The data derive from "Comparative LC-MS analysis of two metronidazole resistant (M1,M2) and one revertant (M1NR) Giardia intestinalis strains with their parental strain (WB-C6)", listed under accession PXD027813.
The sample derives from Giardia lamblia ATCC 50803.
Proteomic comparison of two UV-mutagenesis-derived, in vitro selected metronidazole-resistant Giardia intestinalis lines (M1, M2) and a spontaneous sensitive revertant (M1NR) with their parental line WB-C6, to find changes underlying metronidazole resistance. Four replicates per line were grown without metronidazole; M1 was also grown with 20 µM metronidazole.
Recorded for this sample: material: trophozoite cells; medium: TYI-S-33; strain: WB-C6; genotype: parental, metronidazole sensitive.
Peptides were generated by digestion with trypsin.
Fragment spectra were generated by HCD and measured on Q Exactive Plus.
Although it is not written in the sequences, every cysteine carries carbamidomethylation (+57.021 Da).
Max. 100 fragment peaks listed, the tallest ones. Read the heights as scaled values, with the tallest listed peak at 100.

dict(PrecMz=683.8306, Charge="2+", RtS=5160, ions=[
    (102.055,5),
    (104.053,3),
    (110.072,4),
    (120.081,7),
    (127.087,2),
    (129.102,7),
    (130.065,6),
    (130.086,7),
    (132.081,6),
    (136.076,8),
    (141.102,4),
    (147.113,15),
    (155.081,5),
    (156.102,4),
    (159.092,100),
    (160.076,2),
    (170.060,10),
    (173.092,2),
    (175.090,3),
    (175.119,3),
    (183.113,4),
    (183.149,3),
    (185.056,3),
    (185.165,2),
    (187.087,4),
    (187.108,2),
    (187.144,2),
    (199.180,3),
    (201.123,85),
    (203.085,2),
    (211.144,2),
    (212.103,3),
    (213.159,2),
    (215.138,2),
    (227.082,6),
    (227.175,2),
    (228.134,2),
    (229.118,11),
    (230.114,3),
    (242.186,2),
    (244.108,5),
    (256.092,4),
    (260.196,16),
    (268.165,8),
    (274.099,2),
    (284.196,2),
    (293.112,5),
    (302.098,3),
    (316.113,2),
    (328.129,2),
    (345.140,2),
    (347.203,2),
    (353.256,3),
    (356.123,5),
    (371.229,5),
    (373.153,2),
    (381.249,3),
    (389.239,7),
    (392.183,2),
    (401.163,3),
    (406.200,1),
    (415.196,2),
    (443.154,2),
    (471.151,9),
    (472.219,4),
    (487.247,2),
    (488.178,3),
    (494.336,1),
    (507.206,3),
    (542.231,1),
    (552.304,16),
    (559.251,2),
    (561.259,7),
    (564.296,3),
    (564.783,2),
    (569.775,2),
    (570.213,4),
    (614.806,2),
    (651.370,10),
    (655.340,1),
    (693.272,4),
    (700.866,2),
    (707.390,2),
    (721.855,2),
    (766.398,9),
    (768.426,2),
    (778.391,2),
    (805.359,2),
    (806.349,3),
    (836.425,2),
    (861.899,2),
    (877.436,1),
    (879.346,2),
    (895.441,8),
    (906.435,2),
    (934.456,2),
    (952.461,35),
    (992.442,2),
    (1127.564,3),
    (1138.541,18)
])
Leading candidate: DIWGEDVYEIK (confidence 0.99)
Modifications: none; Elemental formula: C63H91N13O21; Theoretical neutral mass: 1365.6452 Da; Precursor mass error: +1.0 ppm; Taxon: Giardia intestinalis; Neutral mass: 1365.647 Da
Explained peaks: 159.092 = Imm-W | 201.123 = a2 | 952.461 = y8 | 1138.541 = y9 | 552.304 = y4 | 260.196 = y2 | 147.113 = y1 | 229.118 = b2 | 651.370 = y5 | 766.398 = y6 | 136.076 = Imm-Y | 895.441 = y7 | 130.086 = y1-NH3 | 389.239 = y3 | 561.259 = y9-NH3++ | 129.102 = y1-H2O | 371.229 = y3-H2O | 102.055 = Imm-E | 244.108 = int(WG) | 293.112 = int(YE) | 472.219 = b4 | 488.178 = int(WGED) | 507.206 = int(EDVY) | 302.098 = int(GED) | 401.163 = int(GEDV) | 415.196 = b3 | 392.183 = int(VYE) | 569.775 = y9++ | 373.153 = int(WGE) | 934.456 = y8-H2O | 242.186 = y2-H2O | 406.200 = int(YEI) | 877.436 = y7-H2O